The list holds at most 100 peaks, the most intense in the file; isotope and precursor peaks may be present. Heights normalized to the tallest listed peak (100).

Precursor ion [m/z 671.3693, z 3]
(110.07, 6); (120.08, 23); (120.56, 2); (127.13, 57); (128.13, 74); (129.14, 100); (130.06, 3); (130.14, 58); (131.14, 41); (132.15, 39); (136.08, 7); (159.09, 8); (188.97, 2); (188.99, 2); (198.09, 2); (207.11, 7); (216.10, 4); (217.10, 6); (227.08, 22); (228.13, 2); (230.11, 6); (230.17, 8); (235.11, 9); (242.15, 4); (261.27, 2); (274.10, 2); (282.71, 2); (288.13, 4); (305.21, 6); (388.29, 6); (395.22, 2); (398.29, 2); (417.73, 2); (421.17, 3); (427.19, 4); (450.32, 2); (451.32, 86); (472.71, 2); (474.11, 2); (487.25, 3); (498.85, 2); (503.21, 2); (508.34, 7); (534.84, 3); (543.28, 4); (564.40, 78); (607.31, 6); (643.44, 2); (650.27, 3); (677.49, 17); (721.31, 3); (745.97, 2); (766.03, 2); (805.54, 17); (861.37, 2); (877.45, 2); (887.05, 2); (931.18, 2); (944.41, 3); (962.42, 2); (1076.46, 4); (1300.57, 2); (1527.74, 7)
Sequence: FSADTGAAGTTNLGALLK[TMTpro]
Assignment confidence: high
Other possibilities: nothing close
Modified residues: a TMTpro tag on K18; Molecular formula: C82[13C]7H147N21[15N]2O29; Calculated monoisotopic mass: 2011.0911 Da; Precursor neutral mass: 2011.086 Da
Annotation:
- 120.08: Imm-F
- 127.13: reporter
- 128.13: reporter
- 129.14: reporter
- 130.14: reporter
- 131.14: reporter
- 132.15: reporter
- 198.09: TN-H2O internal
- 207.11: a2
- 216.10: TN internal
- 217.10: b2-H2O
- 228.13: NL internal
- 230.11: TGA internal
- 235.11: b2
- 242.15: LGA internal
- 274.10: SAD internal
- 282.71: y2^2
- 288.13: b3-H2O
- 305.21: whole tag
- 421.17: b4
- 451.32: y1
- 564.40: y2
- 650.27: b7
- 677.49: y3
- 721.31: b8
- 805.54: y5
- 861.37: b10-H2O
- 962.42: b11-H2O
- 1076.46: b12-H2O

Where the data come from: Protease for the digest: trypsin. Note that the instrument was Orbitrap Exploris 480. Multiply charged fragments may be listed at their singly charged m/z, since the data were charge-deconvoluted.